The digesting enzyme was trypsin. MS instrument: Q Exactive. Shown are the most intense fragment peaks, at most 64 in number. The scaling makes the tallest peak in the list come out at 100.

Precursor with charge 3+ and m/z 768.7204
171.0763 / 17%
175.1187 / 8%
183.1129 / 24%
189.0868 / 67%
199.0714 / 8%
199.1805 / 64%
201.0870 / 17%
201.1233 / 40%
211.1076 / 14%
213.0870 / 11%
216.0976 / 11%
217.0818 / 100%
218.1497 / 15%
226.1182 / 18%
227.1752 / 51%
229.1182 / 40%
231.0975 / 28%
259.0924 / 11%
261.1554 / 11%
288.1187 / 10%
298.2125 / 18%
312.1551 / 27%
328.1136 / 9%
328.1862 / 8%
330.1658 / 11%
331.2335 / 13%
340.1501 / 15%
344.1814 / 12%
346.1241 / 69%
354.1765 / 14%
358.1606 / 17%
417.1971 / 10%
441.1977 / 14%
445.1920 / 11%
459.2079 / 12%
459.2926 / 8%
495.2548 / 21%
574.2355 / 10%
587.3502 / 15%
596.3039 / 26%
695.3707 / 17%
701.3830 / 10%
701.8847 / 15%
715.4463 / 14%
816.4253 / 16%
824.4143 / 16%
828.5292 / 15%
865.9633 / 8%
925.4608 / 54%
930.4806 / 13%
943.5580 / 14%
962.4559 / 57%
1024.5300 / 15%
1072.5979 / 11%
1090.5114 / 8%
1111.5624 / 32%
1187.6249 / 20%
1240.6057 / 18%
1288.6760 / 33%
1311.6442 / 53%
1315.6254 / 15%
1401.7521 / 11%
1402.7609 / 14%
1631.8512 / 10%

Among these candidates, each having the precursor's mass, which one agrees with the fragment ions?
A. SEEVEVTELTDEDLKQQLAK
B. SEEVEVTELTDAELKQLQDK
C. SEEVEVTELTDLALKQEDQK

Result: A, SEEVEVTELTDEDLKQQLAK.

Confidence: 99%
Peaks accounted for:
189.0868 → a2+
199.0714 → b2-H2O+
201.1233 → y2-NH3+
217.0818 → b2+
218.1497 → y2+
312.1551 → int(EVT-H2O)
328.1136 → b3-H2O+
328.1862 → int(VEV)
330.1658 → int(EVT)
331.2335 → y3+
340.1501 → int(EEV-H2O)
344.1814 → int(TEL)
346.1241 → b3+
358.1606 → int(EEV)
417.1971 → a4+
445.1920 → b4+
459.2079 → int(EVTE)
459.2926 → y4+
574.2355 → b5+
587.3502 → y5+
701.3830 → y12++
701.8847 → y12++ iso1
715.4463 → y6+
816.4253 → y14++
828.5292 → y7+
865.9633 → y15++
930.4806 → y16++
943.5580 → y8+
1072.5979 → y9+
1187.6249 → y10+
1288.6760 → y11+
1401.7521 → y12+
1402.7609 → y12+ iso1
1631.8512 → y14+